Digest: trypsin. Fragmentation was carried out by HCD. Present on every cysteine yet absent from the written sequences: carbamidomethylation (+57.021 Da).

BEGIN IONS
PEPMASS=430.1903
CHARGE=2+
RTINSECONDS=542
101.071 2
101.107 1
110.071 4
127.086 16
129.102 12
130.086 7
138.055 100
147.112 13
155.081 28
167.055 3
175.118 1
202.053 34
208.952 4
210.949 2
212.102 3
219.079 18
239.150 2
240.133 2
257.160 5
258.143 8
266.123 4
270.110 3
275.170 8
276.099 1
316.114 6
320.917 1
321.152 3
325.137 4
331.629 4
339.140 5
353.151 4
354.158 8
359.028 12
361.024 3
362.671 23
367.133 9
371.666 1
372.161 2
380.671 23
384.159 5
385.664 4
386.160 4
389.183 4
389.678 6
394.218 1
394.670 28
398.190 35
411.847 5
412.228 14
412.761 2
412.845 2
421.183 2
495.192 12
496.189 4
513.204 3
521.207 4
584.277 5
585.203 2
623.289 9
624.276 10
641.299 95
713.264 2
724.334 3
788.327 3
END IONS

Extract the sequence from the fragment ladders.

Precursor at m/z 430.1903 and 2+, hence neutral mass 858.366 Da.

Here is the y series, read from the C-terminus and starting from water plus a proton (19.018):
y1 147.112: +128.094 = K
y2 275.170: +128.058 = Q
y3 412.228: +137.058 = H
y5 584.277: +172.049 = a gap that may be D + G (this step gives no order)
y6 641.299: +57.022 = G
y7 788.327: +147.028 = M(+15.99)
Intact peptide (MH+) less the final y ion: 71.05 = A

Reading from the N-terminal end, the b series starts at a proton (1.007):
b2 219.079: +218.072 = a gap that may be A + M(+15.99), or M + S (this step gives no order)
b3 276.099: +57.020 = G
b ion 585.203: +309.104 = a gap that this step does not resolve
b ion 713.264: +128.061 = Q
The last b ion falls 128.10 short of MH+ minus water, which corresponds to K

What the steps support is AM(+15.99)G(172.049 Da)HQK; they leave the rest open.

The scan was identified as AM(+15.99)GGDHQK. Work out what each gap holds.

- GD: calculated 172.048, observed 172.049
Whole peptide: calculated 858.365 Da, measured 858.366.

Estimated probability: 99%
Annotated peaks: 101.07 [Imm-Q], 101.11 [Imm-K], 110.07 [Imm-H], 129.10 [y1-18], 130.09 [y1-17], 147.11 [y1], 155.08 [b2-64], 212.10 [b3-64], 219.08 [b2], 257.16 [y2-18], 258.14 [y2-17], 275.17 [y2], 276.10 [b3], 321.15 [y6(2+)], 362.67 [y7-64(2+)], 367.13 [internal-GGDH], 385.66 [y7-18(2+)], 386.16 [y7-17(2+)], 394.22 [y3-18], 394.67 [y7(2+)], 398.19 [parent-64(2+)], 412.23 [y3], 421.18 [parent-18(2+)], 521.21 [b6-64], 584.28 [y5], 585.20 [b6], 623.29 [y6-18], 624.28 [y6-17], 641.30 [y6], 713.26 [b7], 724.33 [y7-64], 788.33 [y7]